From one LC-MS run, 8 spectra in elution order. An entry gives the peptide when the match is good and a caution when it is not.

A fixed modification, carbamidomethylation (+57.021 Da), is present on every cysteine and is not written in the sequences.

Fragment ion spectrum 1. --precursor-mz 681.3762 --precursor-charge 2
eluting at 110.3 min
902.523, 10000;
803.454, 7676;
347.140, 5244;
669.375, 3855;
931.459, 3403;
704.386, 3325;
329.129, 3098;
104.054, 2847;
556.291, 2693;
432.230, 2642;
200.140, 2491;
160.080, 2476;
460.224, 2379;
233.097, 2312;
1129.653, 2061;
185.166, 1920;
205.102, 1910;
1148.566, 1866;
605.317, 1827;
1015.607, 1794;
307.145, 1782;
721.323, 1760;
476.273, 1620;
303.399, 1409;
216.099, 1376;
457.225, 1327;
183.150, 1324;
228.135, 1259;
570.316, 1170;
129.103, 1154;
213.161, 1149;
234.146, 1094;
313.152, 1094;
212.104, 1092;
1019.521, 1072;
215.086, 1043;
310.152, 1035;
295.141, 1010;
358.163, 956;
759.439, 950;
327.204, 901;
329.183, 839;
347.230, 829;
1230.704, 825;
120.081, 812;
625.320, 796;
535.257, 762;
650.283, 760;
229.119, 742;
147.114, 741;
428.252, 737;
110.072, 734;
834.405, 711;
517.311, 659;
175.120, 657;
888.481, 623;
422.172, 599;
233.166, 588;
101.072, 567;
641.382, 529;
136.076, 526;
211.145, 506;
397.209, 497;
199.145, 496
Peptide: MTNIVVVEELSK (almost certain, 99%)
Molecular formula: C59H104N14O20S; Precursor mass error: +7.8 ppm
Fragment annotation:
| m/z | ion |
|---|---|
| 104.054 | imm(M) |
| 129.103 | y1-H2O |
| 147.114 | y1 |
| 185.166 | internal IV-CO |
| 199.145 | internal VV |
| 200.140 | internal NI-CO |
| 205.102 | a2 |
| 213.161 | internal IV |
| 215.086 | b2-H2O |
| 216.099 | internal TN |
| 228.135 | internal NI |
| 229.119 | internal VE |
| 233.097 | b2 |
| 234.146 | y2 |
| 327.204 | internal NIV |
| 329.129 | b3-H2O |
| 329.183 | internal TNI |
| 347.140 | b3 |
| 347.230 | y3 |
| 358.163 | internal VEE |
| 428.252 | internal TNIV |
| 432.230 | a4 |
| 460.224 | b4 |
| 476.273 | y4 |
| 605.317 | y5 |
| 704.386 | y6 |
| 803.454 | y7 |
| 902.523 | y8 |
| 1015.607 | y9 |
| 1129.653 | y10 |
| 1230.704 | y11 |

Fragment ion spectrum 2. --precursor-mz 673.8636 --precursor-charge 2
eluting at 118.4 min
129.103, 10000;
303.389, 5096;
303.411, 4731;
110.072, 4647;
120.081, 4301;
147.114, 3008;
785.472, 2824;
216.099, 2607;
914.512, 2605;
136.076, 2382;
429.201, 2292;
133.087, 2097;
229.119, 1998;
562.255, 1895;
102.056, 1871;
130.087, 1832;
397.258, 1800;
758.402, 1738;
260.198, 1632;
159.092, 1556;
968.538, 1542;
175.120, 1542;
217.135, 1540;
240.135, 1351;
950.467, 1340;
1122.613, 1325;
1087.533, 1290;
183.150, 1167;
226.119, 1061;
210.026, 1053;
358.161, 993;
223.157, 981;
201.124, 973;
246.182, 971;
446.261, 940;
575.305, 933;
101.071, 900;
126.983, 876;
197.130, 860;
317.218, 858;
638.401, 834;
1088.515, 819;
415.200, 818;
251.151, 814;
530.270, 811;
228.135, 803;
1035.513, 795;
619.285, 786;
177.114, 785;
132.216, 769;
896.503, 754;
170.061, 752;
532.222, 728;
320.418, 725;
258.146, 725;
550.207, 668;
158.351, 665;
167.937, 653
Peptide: [+27.9949]-FEKEFLQHIK (highly likely, 90%)
Molecular formula: C64H95N15O17; Precursor mass error: +7.1 ppm
Fragment annotation:
| m/z | ion |
|---|---|
| 101.071 | imm(Q) |
| 102.056 | imm(E) |
| 110.072 | imm(H) |
| 120.081 | imm(F) |
| 129.103 | y1-H2O |
| 130.087 | y1-NH3 |
| 147.114 | y1 |
| 260.198 | y2 |
| 397.258 | y3 |
| 415.200 | b3-H2O |
| 562.255 | b4 |
| 638.401 | y5 |
| 785.472 | y6 |
| 896.503 | y7-H2O |
| 914.512 | y7 |
| 950.467 | b7 |
| 1087.533 | b8 |

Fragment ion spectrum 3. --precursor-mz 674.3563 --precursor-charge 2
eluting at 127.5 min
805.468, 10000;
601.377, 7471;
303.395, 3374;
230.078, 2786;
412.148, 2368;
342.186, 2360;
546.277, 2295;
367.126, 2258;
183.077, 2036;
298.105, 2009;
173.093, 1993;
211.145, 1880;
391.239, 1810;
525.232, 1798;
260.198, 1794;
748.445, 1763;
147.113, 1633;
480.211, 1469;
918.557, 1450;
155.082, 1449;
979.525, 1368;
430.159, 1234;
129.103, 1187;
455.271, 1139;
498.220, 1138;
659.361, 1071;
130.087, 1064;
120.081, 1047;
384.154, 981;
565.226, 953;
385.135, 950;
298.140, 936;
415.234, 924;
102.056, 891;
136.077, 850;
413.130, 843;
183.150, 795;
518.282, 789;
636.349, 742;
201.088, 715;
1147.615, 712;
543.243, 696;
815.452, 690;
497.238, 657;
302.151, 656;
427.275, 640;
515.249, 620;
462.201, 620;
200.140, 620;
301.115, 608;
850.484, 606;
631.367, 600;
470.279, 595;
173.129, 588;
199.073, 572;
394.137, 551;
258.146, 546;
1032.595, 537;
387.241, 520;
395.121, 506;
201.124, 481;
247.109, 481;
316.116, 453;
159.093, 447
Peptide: EADNIGFPLMIK (more likely than not, 75%)
Fragment annotation:
| m/z | ion |
|---|---|
| 102.056 | a1 |
| 120.081 | imm(F) |
| 129.103 | y1-H2O |
| 130.087 | y1-NH3 |
| 147.113 | y1 |
| 173.093 | a2 |
| 183.077 | b2-H2O |
| 183.150 | internal PL-CO |
| 201.088 | b2 |
| 211.145 | internal PL |
| 230.078 | internal DN |
| 260.198 | y2 |
| 298.105 | b3-H2O |
| 301.115 | internal ADN |
| 302.151 | internal GFP |
| 316.116 | b3 |
| 342.186 | internal PLM |
| 391.239 | y3 |
| 412.148 | b4-H2O |
| 413.130 | b4-NH3 |
| 415.234 | internal IGFP |
| 430.159 | b4 |
| 455.271 | internal PLMI |
| 515.249 | a5 |
| 525.232 | b5-H2O |
| 543.243 | b5 |
| 601.377 | y5 |
| 748.445 | y6 |
| 805.468 | y7 |
| 918.557 | y8 |
| 1032.595 | y9 |
| 1147.615 | y10 |

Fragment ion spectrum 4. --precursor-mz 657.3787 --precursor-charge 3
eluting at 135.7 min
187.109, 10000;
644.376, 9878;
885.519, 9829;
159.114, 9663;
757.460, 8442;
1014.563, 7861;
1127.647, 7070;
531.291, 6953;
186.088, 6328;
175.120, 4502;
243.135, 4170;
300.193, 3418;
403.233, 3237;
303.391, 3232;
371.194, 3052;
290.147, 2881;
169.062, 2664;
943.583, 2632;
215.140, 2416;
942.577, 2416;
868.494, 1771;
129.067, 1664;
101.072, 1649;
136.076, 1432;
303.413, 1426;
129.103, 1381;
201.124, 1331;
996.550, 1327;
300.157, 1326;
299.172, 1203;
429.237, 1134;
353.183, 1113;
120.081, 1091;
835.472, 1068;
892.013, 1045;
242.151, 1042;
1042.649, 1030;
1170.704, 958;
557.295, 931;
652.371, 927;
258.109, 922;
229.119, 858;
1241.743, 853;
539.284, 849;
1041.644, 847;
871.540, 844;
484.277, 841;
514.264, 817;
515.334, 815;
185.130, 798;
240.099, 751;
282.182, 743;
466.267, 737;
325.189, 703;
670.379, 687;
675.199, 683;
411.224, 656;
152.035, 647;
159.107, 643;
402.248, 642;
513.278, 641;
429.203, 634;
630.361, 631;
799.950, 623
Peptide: EQLLKYQPKLEDLPPR picked at isotope +3 (about even, 55%)
Fragment annotation:
| m/z | ion |
|---|---|
| 101.072 | imm(Q) |
| 136.076 | imm(Y) |
| 175.120 | y1 |
| 240.099 | b2-H2O |
| 258.109 | b2 |
| 299.172 | y5++ |
| 353.183 | b3-H2O |
| 371.194 | b3 |
| 466.267 | b4-H2O |
| 484.277 | b4 |
| 799.950 | b13++ |

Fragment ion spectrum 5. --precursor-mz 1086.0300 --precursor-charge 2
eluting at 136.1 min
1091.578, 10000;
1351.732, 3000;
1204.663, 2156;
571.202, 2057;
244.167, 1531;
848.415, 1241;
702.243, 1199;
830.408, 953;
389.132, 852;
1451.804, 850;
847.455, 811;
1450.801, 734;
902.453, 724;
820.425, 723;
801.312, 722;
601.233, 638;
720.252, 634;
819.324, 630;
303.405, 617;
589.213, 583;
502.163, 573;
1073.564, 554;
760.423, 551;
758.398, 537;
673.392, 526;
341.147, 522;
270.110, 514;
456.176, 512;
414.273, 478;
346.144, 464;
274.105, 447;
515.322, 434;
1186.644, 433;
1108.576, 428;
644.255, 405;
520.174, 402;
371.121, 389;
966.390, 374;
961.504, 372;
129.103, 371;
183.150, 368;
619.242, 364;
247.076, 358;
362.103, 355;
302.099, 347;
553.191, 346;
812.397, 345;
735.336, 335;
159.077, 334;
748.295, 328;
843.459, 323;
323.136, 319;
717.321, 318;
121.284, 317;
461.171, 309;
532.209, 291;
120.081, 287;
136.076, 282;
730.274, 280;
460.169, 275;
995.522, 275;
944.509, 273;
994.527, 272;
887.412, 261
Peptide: EASADDMVFLPFSSGTTGLPK picked at isotope +1 (almost certain, 99%)
Molecular formula: C96H148N22O33S
Fragment annotation:
| m/z | ion |
|---|---|
| 120.081 | imm(F) |
| 129.103 | y1-H2O |
| 159.077 | internal AS |
| 244.167 | y2 |
| 247.076 | internal DM |
| 270.110 | b3-H2O |
| 274.105 | internal SAD |
| 302.099 | internal ADD |
| 341.147 | b4-H2O |
| 346.144 | internal DMV |
| 362.103 | internal DDM |
| 389.132 | internal SADD |
| 414.273 | y4 |
| 456.176 | b5-H2O |
| 461.171 | internal DDMV |
| 515.322 | y5 |
| 571.202 | b6-H2O |
| 589.213 | b6 |
| 673.392 | y7 |
| 702.243 | b7-H2O |
| 720.252 | b7 |
| 760.423 | y8 |
| 801.312 | b8-H2O |
| 819.324 | b8 |
| 847.455 | y9 |
| 966.390 | b9 |
| 994.527 | y10 |
| 995.522 | y10 iso1 |
| 1073.564 | y11-H2O |
| 1091.578 | y11 |
| 1186.644 | y12-H2O |
| 1204.663 | y12 |
| 1351.732 | y13 |
| 1450.801 | y14 |
| 1451.804 | y14 iso1 |

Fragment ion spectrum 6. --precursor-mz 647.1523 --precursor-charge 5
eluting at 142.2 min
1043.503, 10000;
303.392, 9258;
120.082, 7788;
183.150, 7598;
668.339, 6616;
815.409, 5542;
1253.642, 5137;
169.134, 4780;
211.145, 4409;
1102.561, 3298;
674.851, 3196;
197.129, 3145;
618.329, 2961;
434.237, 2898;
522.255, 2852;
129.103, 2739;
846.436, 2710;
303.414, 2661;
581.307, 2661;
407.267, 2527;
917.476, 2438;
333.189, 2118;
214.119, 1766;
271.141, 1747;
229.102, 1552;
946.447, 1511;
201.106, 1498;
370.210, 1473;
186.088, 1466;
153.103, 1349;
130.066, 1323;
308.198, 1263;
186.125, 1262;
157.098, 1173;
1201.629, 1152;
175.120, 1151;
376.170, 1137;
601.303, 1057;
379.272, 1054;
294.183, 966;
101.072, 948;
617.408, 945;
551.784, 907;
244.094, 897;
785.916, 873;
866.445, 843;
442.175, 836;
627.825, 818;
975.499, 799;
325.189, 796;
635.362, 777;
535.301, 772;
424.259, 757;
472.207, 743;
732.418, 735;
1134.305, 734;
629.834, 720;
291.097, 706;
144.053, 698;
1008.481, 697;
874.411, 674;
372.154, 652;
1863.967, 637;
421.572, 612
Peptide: KFVNEIDAGQVGVNVPIPVPLPMFSFTGTR picked at isotope +2 (almost certain, 98%)
Molecular formula: C149H233N37O41S
Fragment annotation:
| m/z | ion |
|---|---|
| 101.072 | imm(Q) |
| 120.082 | imm(F) |
| 129.103 | internal VG-CO |
| 157.098 | internal VG |
| 169.134 | internal VP-CO |
| 175.120 | y1 |
| 183.150 | internal PI-CO |
| 186.088 | internal GQ |
| 186.125 | internal VN-CO |
| 197.129 | internal VP |
| 201.106 | internal PM-CO |
| 211.145 | internal PI |
| 214.119 | internal VN |
| 229.102 | internal PM |
| 244.094 | internal NE |
| 271.141 | internal GVN |
| 294.183 | internal PVP |
| 308.198 | internal PIP |
| 333.189 | y3 |
| 370.210 | internal VGVN |
| 372.154 | internal DAGQ |
| 376.170 | internal PMF |
| 407.267 | internal VPIP |
| 424.259 | internal NVPI |
| 434.237 | y4 |
| 472.207 | internal NEID |
| 522.255 | y9++ |
| 551.784 | b10++ |
| 581.307 | y5 |
| 617.408 | internal PIPVPL |
| 618.329 | b5 |
| 629.834 | b12++ |
| 635.362 | internal PVPLPM |
| 668.339 | y6 |
| 785.916 | b15++ |
| 815.409 | y7 |
| 846.436 | b7 |
| 917.476 | b8 |
| 946.447 | y8 |
| 1043.503 | y9 |
| 1102.561 | b10 |
| 1201.629 | b11 |
| 1253.642 | y11 |

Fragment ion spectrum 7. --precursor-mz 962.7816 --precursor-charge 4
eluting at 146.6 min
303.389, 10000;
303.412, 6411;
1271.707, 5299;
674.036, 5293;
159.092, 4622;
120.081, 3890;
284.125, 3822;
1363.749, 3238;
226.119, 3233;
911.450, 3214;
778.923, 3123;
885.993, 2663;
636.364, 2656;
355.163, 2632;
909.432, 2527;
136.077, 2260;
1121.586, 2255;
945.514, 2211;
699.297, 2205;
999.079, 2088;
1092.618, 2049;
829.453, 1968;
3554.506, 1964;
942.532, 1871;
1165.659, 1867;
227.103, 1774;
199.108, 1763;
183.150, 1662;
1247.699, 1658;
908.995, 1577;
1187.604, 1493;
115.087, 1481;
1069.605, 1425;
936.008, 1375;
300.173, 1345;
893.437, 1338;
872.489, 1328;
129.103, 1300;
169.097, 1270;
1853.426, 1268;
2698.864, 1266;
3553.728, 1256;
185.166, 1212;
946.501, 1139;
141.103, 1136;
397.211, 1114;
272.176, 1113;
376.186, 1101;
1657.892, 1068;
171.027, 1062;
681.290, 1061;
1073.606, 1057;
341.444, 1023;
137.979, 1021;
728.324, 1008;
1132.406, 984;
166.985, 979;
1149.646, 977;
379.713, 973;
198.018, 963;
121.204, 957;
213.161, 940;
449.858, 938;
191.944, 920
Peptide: VLPAADGGTEPLPEGLFWLLLTGEVPTKSQVQQLSR picked at isotope +1 (highly likely, 90%)
Molecular formula: C175H280N44O53
Fragment annotation:
| m/z | ion |
|---|---|
| 120.081 | imm(F) |
| 159.092 | imm(W) |
| 185.166 | a2 |
| 213.161 | b2 |
| 284.125 | internal PEG |
| 355.163 | internal PAAD |
| 397.211 | internal LPEG |
| 636.364 | y11++ |
| 778.923 | y14++ |
| 829.453 | y15++ |
| 885.993 | y16++ |
| 893.437 | b10-H2O |
| 911.450 | b10 |
| 942.532 | y17++ |
| 945.514 | y8 |
| 999.079 | y18++ |
| 1073.606 | y9 |
| 1121.586 | b12 |
| 1165.659 | y20++ |
| 1271.707 | y11 |
| 1363.749 | y24++ |
| 1657.892 | y15 |

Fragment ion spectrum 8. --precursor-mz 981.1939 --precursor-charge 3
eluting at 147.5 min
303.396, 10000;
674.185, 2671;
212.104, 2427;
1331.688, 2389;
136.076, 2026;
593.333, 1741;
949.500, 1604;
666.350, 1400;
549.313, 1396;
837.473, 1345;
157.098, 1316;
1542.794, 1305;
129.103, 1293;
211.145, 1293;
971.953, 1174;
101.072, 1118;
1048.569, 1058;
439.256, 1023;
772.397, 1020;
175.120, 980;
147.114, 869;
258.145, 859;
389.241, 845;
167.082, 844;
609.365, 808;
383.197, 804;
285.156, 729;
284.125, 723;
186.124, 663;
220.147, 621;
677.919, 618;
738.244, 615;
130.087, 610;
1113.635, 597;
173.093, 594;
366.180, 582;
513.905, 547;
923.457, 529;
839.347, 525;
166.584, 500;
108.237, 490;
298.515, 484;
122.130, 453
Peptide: GVQPLLDAVLDYLPNPGEVENLGFIEK picked at isotope +2 (highly likely, 85%)
Molecular formula: C135H211N31O42
Fragment annotation:
| m/z | ion |
|---|---|
| 101.072 | imm(Q) |
| 129.103 | a2 |
| 130.087 | y1-NH3 |
| 136.076 | imm(Y) |
| 147.114 | y1 |
| 157.098 | b2 |
| 258.145 | y2-H2O |
| 284.125 | internal PGE |
| 285.156 | b3 |
| 366.180 | internal PNPG |
| 383.197 | internal PGEV |
| 389.241 | y3 |
| 439.256 | internal PLLD |
| 593.333 | y5 |
| 609.365 | internal PLLDAV |
| 666.350 | y12++ |
| 949.500 | y8 |
| 1048.569 | y9 |
| 1331.688 | y12 |
| 1542.794 | y14 |

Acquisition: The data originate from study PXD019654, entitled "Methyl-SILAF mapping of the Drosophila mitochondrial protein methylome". Taxonomy: Drosophila melanogaster. Enzymatic digestion was performed using trypsin. The fragmentation method was HCD.